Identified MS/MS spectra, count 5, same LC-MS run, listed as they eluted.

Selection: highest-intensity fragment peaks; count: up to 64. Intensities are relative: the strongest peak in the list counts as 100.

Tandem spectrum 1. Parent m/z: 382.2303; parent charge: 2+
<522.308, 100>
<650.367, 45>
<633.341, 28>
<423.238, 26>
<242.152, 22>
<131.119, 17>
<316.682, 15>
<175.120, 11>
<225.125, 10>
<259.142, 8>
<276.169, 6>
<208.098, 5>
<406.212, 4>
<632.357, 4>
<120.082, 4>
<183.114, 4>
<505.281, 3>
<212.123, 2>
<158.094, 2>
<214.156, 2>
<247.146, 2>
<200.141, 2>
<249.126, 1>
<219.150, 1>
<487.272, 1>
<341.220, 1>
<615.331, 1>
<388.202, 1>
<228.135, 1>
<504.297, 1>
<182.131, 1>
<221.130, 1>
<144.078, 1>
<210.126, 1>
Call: IQVFTR
Certainty: 99%
Share of listed intensity explained: 90%
Residues whose order the peaks leave open: none
Ion assignments: y4 522.308 | y5 650.367 | y5-NH3 633.341 | y3 423.238 | b2 242.152 | y5-H2O(2+) 316.682 | y1 175.120 | b2-NH3 225.125 | y2-NH3 259.142 | y2 276.169 | y3-NH3 406.212 | y5-H2O 632.357 | immonium F 120.082 | y4-NH3 505.281 | y1-NH3 158.094 | a2 214.156 | int. VF 247.146 | int. QV-CO 200.141 | int. FT 249.126 | int. VF-CO 219.150 | b3 341.220 | int. QV 228.135 | y4-H2O 504.297 | int. FT-CO 221.130

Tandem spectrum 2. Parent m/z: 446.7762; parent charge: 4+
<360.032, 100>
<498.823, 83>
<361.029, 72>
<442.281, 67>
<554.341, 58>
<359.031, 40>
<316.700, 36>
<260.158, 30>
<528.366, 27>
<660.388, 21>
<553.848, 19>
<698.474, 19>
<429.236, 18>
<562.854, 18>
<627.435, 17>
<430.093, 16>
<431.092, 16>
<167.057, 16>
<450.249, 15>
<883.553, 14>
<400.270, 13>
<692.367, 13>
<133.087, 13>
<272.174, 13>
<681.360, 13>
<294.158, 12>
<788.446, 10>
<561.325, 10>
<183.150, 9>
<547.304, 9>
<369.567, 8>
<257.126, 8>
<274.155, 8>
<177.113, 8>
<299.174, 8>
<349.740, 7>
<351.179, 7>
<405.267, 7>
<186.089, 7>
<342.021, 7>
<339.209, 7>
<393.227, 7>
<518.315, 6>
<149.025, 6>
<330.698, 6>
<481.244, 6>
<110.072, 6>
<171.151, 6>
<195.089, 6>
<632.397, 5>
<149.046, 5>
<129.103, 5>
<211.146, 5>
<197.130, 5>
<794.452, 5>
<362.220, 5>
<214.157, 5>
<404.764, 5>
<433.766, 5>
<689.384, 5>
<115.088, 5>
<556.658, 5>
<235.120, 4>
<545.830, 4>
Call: VGHVGPLQIGQAVKKPR
Certainty: 99%
Share of listed intensity explained: 49%
Residues whose order the peaks leave open: V1-H3, G10-Q11, P16-R17
Ion assignments: y9(2+) 498.823 | y8(2+) 442.281 | y10-NH3(2+) 554.341 | y4 528.366 | b7 660.388 | y6 698.474 | y10(2+) 562.854 | y5 627.435 | b5 450.249 | y8 883.553 | y3 400.270 | y2 272.174 | b3 294.158 | b8 788.446 | int. PL-CO 183.150 | b6 547.304 | int. GQA 257.126 | b6(2+) 274.155 | int. QIG 299.174 | y6(2+) 349.740 | int. GHVG 351.179 | int. GQ 186.089 | b4 393.227 | b7(2+) 330.698 | immonium H 110.072 | int. GH 195.089 | a7 632.397 | a2 129.103 | int. PL 211.146 | y8-NH3(2+) 433.766

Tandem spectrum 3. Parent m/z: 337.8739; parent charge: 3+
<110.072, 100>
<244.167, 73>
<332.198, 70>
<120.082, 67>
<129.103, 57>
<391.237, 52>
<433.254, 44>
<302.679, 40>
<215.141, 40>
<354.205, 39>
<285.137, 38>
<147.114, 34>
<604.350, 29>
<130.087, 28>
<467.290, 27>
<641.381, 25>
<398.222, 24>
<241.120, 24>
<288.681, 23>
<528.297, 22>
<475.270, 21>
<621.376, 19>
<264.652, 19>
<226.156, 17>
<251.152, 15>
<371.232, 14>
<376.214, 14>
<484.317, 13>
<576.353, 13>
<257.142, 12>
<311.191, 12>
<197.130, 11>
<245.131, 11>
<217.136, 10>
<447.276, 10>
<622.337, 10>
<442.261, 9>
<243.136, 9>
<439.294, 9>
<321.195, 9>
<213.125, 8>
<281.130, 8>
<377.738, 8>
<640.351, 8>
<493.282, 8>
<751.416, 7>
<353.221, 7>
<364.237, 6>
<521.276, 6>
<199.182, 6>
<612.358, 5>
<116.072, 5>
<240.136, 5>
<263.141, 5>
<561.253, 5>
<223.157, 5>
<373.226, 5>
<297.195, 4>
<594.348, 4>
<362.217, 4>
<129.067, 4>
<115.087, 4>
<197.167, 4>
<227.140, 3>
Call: KEILHFPK
Certainty: 99%
Share of listed intensity explained: 86%
Residues whose order the peaks leave open: none
Ion assignments: immonium H 110.072 | y2 244.167 | parent-NH3(3+) 332.198 | immonium F 120.082 | y1-H2O 129.103 | y3 391.237 | b7(2+) 433.254 | b5-NH3(2+) 302.679 | int. EI-CO 215.141 | b3-NH3 354.205 | int. HF 285.137 | y1 147.114 | b5-NH3 604.350 | y1-NH3 130.087 | b4-NH3 467.290 | y5 641.381 | int. LHF 398.222 | b2-NH3 241.120 | y4 528.297 | b5 621.376 | y4(2+) 264.652 | y2-H2O 226.156 | int. LH 251.152 | b3 371.232 | b6-NH3(2+) 376.214 | b4 484.317 | int. HF-CO 257.142 | b5(2+) 311.191 | int. FP 245.131 | int. FP-CO 217.136 | y7(2+) 442.261 | int. EI 243.136 | y5(2+) 321.195 | y6(2+) 377.738 | int. EILH 493.282 | b6-NH3 751.416 | b3-H2O 353.221 | int. ILH 364.237 | b2-H2O 240.136 | int. LH-CO 223.157 | y3-H2O 373.226 | y2-NH3 227.140

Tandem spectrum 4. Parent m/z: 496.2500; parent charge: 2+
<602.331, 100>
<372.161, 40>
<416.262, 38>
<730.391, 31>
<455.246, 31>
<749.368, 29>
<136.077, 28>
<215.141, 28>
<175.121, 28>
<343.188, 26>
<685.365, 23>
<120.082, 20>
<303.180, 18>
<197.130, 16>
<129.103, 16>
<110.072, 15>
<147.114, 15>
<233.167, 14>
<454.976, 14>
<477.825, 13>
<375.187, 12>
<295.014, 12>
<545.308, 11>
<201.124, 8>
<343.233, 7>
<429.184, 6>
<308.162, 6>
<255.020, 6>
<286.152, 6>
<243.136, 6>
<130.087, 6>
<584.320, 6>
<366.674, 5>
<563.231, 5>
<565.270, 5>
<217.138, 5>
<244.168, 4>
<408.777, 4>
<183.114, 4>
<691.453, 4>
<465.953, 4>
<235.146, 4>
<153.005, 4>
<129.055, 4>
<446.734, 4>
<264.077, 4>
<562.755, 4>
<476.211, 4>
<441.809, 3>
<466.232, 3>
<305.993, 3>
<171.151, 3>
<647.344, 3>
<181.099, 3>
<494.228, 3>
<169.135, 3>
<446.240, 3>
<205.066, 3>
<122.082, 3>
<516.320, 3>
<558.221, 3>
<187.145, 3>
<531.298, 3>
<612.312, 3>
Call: ELM(+15.99)GELQR
Certainty: 99%
Share of listed intensity explained: 51%
Residues whose order the peaks leave open: E1-L2
Ion assignments: y5 602.331 | b3-H2O 372.161 | y3 416.262 | y6 749.368 | a2 215.141 | y1 175.121 | y6-CH4SO(2+) 343.188 | y6-CH4SO 685.365 | y2 303.180 | y6(2+) 375.187 | y4 545.308 | b4-H2O 429.184 | y2-NH3 286.152 | b2 243.136 | y5-H2O 584.320 | y6-NH3(2+) 366.674 | int. M(+15.99)G 205.066

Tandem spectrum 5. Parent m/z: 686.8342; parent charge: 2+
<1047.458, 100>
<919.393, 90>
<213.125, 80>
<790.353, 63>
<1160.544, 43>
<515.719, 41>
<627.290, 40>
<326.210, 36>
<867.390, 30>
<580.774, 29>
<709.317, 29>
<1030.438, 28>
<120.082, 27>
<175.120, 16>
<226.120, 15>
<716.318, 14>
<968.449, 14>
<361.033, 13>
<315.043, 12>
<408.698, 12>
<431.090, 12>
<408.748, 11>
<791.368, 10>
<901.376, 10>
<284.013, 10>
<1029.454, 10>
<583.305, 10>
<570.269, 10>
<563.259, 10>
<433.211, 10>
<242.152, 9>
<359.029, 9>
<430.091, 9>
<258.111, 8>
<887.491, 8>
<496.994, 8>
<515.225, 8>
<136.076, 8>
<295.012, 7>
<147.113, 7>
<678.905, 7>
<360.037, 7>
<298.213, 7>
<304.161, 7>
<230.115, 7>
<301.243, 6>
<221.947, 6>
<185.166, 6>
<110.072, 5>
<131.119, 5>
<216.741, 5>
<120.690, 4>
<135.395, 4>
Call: (+42.01)-AVLQEYGHEER
Certainty: 99%
Share of listed intensity explained: 68%
Residues whose order the peaks leave open: A1-V2
Ion assignments: y8 1047.458 | y7 919.393 | b2 213.125 | y6 790.353 | y9 1160.544 | y8-NH3(2+) 515.719 | y5 627.290 | b3 326.210 | y9(2+) 580.774 | y8-NH3 1030.438 | y1 175.120 | y7-H2O 901.376 | y8-H2O 1029.454 | b5 583.305 | y4 570.269 | y3 433.211 | int. LQ 242.152 | int. QE 258.111 | y8-H2O(2+) 515.225 | immonium Y 136.076 | a3 298.213 | y2 304.161 | int. QE-CO 230.115 | immonium H 110.072

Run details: The sample analysed here came from Homo sapiens. Enzymatic digestion was performed using trypsin. The fragmentation method was HCD.